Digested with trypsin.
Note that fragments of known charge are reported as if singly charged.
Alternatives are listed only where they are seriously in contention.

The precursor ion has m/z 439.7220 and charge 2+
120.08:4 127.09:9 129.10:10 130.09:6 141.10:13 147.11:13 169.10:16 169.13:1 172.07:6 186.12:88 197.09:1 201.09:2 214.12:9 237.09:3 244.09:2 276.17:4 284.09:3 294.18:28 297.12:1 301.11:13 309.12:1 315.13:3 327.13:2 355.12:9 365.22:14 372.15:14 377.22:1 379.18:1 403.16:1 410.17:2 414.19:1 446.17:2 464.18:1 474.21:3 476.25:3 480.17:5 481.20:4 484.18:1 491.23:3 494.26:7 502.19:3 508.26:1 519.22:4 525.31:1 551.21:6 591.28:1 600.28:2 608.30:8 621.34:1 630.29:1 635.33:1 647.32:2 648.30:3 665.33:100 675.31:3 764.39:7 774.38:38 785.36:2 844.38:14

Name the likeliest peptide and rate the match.
NVGNEAFK [almost certain]

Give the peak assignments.
665.33 = y6, 186.12 = a2, 294.18 = y2, 372.15 = internal-GNEA, 365.22 = y3, 147.11 = y1, 301.11 = internal-GNE, 129.10 = y1-H2O, 214.12 = b2, 608.30 = y5, 764.39 = y7, 494.26 = y4, 172.07 = internal-GN, 130.09 = y1-NH3, 120.08 = imm F, 276.17 = y2-H2O, 476.25 = y4-H2O, 648.30 = y6-NH3, 315.13 = internal-NEA, 244.09 = internal-NE, 201.09 = internal-EA, 647.32 = y6-H2O, 197.09 = b2-NH3, 591.28 = y5-NH3, 297.12 = internal-NEA-H2O